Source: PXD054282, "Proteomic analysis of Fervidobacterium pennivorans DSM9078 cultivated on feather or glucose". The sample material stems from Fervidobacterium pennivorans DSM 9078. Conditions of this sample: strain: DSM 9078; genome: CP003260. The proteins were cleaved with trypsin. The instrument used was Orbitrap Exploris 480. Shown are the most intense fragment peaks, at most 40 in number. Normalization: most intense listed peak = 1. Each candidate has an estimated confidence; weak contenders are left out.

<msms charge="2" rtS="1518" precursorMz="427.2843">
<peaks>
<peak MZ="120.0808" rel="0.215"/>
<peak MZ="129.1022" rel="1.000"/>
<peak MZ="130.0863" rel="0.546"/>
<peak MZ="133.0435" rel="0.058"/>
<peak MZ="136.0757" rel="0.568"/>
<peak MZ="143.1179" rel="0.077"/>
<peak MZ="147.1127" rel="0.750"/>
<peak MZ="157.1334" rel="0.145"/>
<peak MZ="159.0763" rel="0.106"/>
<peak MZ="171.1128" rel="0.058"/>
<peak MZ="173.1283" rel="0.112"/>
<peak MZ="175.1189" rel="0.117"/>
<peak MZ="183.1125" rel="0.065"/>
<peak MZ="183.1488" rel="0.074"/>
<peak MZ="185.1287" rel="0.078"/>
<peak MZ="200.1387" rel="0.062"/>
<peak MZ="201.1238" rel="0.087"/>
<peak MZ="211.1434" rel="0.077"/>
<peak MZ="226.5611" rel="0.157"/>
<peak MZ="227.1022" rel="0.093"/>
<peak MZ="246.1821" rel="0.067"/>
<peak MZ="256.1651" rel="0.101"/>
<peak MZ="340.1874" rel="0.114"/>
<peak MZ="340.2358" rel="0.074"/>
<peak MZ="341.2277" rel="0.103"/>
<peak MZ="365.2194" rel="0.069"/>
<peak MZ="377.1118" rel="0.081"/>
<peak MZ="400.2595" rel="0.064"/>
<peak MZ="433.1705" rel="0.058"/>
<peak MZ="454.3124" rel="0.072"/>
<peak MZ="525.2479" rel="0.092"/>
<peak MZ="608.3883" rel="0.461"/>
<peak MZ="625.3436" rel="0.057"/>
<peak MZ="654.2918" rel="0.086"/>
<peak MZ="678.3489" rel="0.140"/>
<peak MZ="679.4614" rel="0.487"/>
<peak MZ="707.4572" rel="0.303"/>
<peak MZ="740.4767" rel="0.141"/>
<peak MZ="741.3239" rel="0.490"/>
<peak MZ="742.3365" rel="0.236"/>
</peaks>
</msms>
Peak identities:
147.1127 y1 +K
246.1821 y2 +V
400.2595 y4 +PG
740.4767 y7 +ARL
185.1287 b2 +IA
341.2277 b3 +R
454.3124 b4 +L
608.3883 b6 +PG
707.4572 b7 +V
129.1022 y1-H2O
130.0863 y1-NH3
157.1334 a2
679.4614 a7
Ranking: {"IARLPGVK": "99%"}
PTMs: none
Theoretical neutral mass: 852.5545 Da
Error: -0.6 ppm
Intensity explained: 54%
Protein: Hydroxylamine reductase (hcp, H9UDV4)
Stretches of unproven order: P5-G6